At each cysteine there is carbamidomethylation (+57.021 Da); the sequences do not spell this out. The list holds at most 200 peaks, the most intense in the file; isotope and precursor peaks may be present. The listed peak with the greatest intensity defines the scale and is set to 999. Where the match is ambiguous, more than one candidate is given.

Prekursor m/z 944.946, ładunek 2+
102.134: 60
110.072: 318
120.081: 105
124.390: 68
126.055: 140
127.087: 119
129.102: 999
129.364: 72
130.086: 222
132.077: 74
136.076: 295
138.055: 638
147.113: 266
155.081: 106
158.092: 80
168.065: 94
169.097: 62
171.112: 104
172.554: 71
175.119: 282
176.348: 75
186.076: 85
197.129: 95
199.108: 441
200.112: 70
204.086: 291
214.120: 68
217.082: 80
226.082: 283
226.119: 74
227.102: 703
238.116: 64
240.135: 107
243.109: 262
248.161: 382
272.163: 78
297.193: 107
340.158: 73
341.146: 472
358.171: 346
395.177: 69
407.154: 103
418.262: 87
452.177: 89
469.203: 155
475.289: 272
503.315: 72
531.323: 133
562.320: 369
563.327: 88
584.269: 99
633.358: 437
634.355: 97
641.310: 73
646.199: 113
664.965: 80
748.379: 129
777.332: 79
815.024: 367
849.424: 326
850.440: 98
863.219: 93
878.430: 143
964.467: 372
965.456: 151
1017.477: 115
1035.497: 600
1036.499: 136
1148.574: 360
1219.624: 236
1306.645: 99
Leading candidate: PENQNSALADTDASGGLTK
Probability correct: 99%
Intensity explained: 57%
Bond coverage: 16 of 18
From protein: A-kinase anchor protein 12 (AKAP12, Q02952)
Precursor neutral mass: 1887.877 Da
Order not fixed by the main ion series: P1-E2, G16-L17
Fragment ions: 129.102 y1-H2O, 130.086 y1-NH3, 147.113 y1, 171.112 internal-GL, 199.108 a2, 200.112 a2 13C, 217.082 internal-DT, 227.102 b2, 243.109 internal-NQ, 248.161 y2, 272.163 internal-SAL, 341.146 b3, 418.262 y4, 452.177 b4-NH3, 469.203 b4, 475.289 y5, 562.320 y6, 563.327 y6 13C, 633.358 y7, 748.379 y8, 849.424 y9, 964.467 y10, 1017.477 y11-H2O, 1035.497 y11, 1036.499 y11 13C, 1148.574 y12, 1219.624 y13, 1306.645 y14

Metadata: Biological source: Homo sapiens. Fragmentation was carried out by HCD.